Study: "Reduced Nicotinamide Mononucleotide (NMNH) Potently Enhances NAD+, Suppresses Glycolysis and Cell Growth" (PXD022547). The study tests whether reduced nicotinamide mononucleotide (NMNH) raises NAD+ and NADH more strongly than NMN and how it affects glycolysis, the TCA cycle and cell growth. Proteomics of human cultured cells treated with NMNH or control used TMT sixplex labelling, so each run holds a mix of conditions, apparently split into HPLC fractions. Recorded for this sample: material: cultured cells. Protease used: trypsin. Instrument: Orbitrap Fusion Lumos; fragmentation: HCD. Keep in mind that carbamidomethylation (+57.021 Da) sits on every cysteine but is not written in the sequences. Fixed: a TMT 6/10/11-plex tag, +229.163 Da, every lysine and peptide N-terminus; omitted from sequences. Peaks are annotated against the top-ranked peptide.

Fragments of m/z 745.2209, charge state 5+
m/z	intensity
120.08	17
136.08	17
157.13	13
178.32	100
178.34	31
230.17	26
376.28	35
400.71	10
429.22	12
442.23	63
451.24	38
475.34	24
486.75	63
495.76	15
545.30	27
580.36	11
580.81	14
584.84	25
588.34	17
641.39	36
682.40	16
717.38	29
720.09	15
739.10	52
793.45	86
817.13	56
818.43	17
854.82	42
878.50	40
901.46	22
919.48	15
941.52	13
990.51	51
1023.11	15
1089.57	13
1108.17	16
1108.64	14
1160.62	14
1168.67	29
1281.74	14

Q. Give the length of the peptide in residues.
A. It contains 27 residues.

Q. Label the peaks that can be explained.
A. y8 at 1168.67, y8++ at 584.84, y9++ at 641.39, y13++ at 1023.11, y13+++ at 682.40, y14+++ at 720.09, y15++ at 1108.17, y15+++ at 739.10, y16+++ at 793.45, y17+++ at 817.13, y18++ at 1281.74, y18+++ at 854.82, y19+++ at 878.50, b3 at 588.34, b4 at 717.38, b5 at 818.43, b6 at 919.48, b7 at 990.51, b8 at 1089.57, b9 at 1160.62, b6-H2O at 901.46, Y immonium at 136.08, intact tag at 230.17

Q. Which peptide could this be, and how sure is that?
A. {"LMNETTAVALAYGIYKQDLPALEEKPR": "99%"}

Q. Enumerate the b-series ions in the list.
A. b3, b4, b5, b6, b7, b8 and b9.

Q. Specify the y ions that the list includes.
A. y8, y9, y13, y14, y15, y16, y17, y18 and y19.